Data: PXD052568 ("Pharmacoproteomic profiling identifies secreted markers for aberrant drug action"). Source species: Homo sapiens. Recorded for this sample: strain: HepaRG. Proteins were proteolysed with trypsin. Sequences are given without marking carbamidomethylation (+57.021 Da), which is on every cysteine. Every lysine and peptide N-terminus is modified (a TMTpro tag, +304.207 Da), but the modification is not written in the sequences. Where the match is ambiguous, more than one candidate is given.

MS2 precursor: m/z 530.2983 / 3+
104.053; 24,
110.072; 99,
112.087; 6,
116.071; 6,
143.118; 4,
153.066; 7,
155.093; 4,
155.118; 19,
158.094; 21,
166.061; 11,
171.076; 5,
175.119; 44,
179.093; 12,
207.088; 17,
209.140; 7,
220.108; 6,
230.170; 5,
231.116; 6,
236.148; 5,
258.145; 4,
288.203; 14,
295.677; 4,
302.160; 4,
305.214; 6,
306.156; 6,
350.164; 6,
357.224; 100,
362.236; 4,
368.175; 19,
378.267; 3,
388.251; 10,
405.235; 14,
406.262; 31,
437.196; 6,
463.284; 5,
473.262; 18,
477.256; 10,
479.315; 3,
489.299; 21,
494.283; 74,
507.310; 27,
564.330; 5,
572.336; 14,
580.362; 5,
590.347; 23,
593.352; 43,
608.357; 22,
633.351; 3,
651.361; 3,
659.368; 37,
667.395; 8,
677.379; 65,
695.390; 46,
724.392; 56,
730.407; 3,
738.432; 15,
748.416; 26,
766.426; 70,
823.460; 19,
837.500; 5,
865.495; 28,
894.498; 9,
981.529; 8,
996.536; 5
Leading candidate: unidentified
Precursor neutral mass: 1587.873 Da